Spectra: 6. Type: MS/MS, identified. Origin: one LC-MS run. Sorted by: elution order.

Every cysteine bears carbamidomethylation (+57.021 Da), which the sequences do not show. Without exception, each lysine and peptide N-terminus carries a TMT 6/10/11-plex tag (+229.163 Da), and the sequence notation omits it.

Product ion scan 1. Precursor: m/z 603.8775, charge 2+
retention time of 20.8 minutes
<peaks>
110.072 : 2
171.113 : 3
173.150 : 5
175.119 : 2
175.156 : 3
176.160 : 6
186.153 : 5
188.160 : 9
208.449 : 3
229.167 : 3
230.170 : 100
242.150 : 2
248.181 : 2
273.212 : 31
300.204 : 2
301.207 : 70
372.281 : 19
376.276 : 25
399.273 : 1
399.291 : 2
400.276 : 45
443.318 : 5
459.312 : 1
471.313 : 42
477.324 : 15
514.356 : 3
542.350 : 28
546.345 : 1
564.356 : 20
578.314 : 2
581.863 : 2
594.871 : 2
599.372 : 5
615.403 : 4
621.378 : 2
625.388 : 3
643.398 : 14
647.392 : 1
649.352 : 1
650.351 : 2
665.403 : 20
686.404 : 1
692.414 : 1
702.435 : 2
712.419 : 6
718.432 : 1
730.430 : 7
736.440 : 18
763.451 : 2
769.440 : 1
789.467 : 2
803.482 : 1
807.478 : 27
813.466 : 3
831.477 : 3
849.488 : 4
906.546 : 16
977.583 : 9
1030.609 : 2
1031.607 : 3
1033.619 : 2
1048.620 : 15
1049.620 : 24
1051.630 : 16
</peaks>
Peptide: AVAATSTK (confidence 0.99)
Error: +1.6 ppm
Neutral mass: 1205.740 Da
Fragment matches: 376.276 [y1], 477.324 [y2], 564.356 [y3], 665.403 [y4], 736.440 [y5], 807.478 [y6], 906.546 [y7], 301.207 [b1], 400.276 [b2], 471.313 [b3], 542.350 [b4], 643.398 [b5], 730.430 [b6], 831.477 [b7], 459.312 [y2-H2O], 546.345 [y3-H2O], 647.392 [y4-H2O], 718.432 [y5-H2O], 789.467 [y6-H2O], 625.388 [b5-H2O], 712.419 [b6-H2O], 813.466 [b7-H2O], 273.212 [a1], 372.281 [a2], 443.318 [a3], 514.356 [a4], 615.403 [a5], 702.435 [a6], 803.482 [a7], 594.871 [parent-H2O++], 171.113 [internal VA], 242.150 [internal VAA], 230.170 [cleaved tag]

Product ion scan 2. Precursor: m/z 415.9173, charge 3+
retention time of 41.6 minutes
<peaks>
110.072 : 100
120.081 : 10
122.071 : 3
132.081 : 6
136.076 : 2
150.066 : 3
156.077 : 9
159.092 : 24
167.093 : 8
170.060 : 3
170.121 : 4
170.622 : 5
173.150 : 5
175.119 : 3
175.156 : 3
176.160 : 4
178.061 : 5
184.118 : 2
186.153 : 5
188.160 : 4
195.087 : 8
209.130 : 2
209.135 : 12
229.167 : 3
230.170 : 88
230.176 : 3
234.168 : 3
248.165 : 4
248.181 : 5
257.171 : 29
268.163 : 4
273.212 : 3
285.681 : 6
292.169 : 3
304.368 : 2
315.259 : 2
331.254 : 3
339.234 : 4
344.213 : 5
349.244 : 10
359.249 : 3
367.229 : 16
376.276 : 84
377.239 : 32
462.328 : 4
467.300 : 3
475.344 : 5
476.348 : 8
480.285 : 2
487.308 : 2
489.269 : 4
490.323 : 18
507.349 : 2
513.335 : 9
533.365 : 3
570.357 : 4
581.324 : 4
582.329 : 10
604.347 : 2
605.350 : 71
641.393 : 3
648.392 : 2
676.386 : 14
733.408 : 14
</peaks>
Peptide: FLDAGHK (confidence 0.99)
Error: +1.4 ppm
Neutral mass: 1244.730 Da
Fragment matches: 376.276 [y1], 513.335 [y2], 257.171 [y2++], 570.357 [y3], 285.681 [y3++], 641.393 [y4], 377.239 [b1], 490.323 [b2], 605.350 [b3], 676.386 [b4], 733.408 [b5], 359.249 [y1-NH3], 349.244 [a1], 462.328 [a2], 648.392 [a4], 167.093 [internal GH-CO], 195.087 [internal GH], 110.072 [imm(H)], 120.081 [imm(F)], 230.170 [cleaved tag]

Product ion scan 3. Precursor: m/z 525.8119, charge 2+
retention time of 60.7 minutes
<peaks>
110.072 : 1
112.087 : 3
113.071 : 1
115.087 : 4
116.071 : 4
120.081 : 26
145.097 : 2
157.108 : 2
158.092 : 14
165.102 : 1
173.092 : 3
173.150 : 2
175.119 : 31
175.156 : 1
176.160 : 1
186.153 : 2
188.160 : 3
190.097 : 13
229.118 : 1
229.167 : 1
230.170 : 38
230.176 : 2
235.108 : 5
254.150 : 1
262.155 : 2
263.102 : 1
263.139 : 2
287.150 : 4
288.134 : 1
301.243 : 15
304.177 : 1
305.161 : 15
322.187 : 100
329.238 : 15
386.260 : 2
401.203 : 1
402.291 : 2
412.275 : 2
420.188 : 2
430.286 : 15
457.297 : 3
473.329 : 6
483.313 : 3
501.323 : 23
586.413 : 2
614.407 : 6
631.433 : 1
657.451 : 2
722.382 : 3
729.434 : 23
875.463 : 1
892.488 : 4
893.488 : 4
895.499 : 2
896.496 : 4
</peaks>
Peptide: VTAIDFR (confidence 0.99)
Error: +1.9 ppm
Neutral mass: 1049.609 Da
Fragment matches: 175.119 [y1], 322.187 [y2], 722.382 [y6], 329.238 [b1], 430.286 [b2], 501.323 [b3], 614.407 [b4], 729.434 [b5], 157.108 [y1-H2O], 158.092 [y1-NH3], 304.177 [y2-H2O], 305.161 [y2-NH3], 420.188 [y3-NH3], 412.275 [b2-H2O], 483.313 [b3-H2O], 301.243 [a1], 402.291 [a2], 473.329 [a3], 586.413 [a4], 145.097 [internal TA-CO], 173.092 [internal TA], 229.118 [internal ID], 235.108 [internal DF-CO], 263.102 [internal DF], 401.203 [internal TAID], 112.087 [imm(R-NH3)], 120.081 [imm(F)], 230.170 [cleaved tag]

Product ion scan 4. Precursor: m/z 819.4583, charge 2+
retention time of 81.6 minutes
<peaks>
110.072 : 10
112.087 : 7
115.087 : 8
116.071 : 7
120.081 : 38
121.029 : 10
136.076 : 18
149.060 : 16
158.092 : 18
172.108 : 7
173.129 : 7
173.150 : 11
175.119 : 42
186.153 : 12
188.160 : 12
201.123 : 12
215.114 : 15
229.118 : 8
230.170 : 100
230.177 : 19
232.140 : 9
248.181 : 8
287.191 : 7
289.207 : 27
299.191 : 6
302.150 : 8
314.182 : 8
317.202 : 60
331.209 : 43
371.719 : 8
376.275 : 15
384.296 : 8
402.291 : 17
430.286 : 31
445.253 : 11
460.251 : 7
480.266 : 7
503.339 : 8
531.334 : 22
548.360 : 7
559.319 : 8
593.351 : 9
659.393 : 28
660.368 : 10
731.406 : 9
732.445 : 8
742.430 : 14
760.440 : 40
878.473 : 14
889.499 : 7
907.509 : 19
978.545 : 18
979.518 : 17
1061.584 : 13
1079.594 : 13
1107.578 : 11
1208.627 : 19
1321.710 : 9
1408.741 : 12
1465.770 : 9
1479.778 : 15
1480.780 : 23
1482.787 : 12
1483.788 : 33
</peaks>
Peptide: SLTQTFATVEVGR (confidence 0.99)
Error: +2.0 ppm
Neutral mass: 1636.902 Da
Fragment matches: 175.119 [y1], 232.140 [y2], 331.209 [y3], 460.251 [y4], 559.319 [y5], 660.368 [y6], 731.406 [y7], 878.473 [y8], 979.518 [y9], 1107.578 [y10], 1208.627 [y11], 1321.710 [y12], 317.202 [b1], 430.286 [b2], 531.334 [b3], 659.393 [b4], 760.440 [b5], 907.509 [b6], 978.545 [b7], 1079.594 [b8], 158.092 [y1-NH3], 215.114 [y2-NH3], 314.182 [y3-NH3], 742.430 [b5-H2O], 889.499 [b6-H2O], 1061.584 [b8-H2O], 289.207 [a1], 402.291 [a2], 503.339 [a3], 732.445 [a5], 173.129 [internal TV-CO], 201.123 [internal TV], 229.118 [internal VE], 112.087 [imm(R-NH3)], 120.081 [imm(F)], 230.170 [cleaved tag]

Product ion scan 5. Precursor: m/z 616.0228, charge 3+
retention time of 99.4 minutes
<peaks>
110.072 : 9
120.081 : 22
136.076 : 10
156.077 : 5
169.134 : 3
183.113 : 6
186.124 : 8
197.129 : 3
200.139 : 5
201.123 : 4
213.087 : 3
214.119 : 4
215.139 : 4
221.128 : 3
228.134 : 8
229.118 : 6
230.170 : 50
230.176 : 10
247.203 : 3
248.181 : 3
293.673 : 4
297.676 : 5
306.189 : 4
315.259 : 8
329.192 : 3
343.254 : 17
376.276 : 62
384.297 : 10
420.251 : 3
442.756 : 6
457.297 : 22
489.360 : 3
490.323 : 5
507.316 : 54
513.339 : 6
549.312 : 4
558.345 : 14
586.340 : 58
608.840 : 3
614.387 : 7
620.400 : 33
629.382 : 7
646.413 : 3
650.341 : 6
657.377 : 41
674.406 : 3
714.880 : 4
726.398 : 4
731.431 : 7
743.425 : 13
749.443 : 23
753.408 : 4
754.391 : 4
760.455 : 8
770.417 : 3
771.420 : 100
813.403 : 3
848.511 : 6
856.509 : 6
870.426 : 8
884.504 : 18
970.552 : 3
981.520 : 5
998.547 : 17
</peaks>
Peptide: LNEANLNVELMK (confidence 0.99)
Error: +1.6 ppm
Neutral mass: 1845.047 Da
Fragment matches: 376.276 [y1], 507.316 [y2], 620.400 [y3], 749.443 [y4], 848.511 [y5], 343.254 [b1], 457.297 [b2], 586.340 [b3], 657.377 [b4], 771.420 [b5], 884.504 [b6], 998.547 [b7], 731.431 [y4-H2O], 753.408 [b5-H2O], 754.391 [b5-NH3], 981.520 [b7-NH3], 315.259 [a1], 558.345 [a3], 629.382 [a4], 743.425 [a5], 856.509 [a6], 970.552 [a7], 186.124 [internal NV-CO], 200.139 [internal NL-CO], 201.123 [internal VE-CO], 214.119 [internal NV], 228.134 [internal NL], 229.118 [internal VE], 230.170 [cleaved tag]

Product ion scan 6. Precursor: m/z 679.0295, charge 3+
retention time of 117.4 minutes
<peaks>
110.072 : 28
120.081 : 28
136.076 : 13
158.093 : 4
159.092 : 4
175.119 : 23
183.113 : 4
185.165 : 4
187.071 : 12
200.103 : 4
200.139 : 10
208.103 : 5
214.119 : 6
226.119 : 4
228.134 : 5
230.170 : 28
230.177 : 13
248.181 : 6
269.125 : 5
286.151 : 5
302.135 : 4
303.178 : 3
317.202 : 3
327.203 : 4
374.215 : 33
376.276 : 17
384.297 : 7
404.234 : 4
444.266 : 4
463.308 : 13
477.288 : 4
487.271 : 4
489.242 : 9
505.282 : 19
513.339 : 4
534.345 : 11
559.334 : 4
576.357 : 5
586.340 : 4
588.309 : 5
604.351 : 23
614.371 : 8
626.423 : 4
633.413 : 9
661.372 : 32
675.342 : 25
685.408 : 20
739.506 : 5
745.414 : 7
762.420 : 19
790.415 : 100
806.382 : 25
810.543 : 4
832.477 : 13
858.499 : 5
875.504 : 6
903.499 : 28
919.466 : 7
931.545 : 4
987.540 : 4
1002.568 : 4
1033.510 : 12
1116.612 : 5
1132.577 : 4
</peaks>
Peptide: SSTVGEIVNLMSVDAQR (confidence 0.99)
Error: +2.4 ppm
Neutral mass: 2034.067 Da
Fragment matches: 175.119 [y1], 303.178 [y2], 374.215 [y3], 489.242 [y4], 588.309 [y5], 675.342 [y6], 806.382 [y7], 919.466 [y8], 1033.510 [y9], 1132.577 [y10], 317.202 [b1], 404.234 [b2], 505.282 [b3], 604.351 [b4], 661.372 [b5], 790.415 [b6], 903.499 [b7], 1002.568 [b8], 1116.612 [b9], 158.093 [y1-NH3], 286.151 [y2-NH3], 487.271 [b3-H2O], 586.340 [b4-H2O], 477.288 [a3], 576.357 [a4], 762.420 [a6], 875.504 [a7], 187.071 [internal GE], 200.103 [internal AQ], 200.139 [internal NL-CO], 214.119 [internal VN], 228.134 [internal NL], 302.135 [internal SVD], 327.203 [internal IVN], 230.170 [cleaved tag]

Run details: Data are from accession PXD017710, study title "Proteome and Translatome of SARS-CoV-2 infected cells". The biological material was derived from Homo sapiens. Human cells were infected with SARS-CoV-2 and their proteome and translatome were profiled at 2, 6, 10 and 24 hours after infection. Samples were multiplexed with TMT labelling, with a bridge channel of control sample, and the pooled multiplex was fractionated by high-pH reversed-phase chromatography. Recorded for this sample: run type: fraction series; material: cells; fraction: 5. The digest was prepared with trypsin. Instrument: Q Exactive HF (fragmentation by HCD).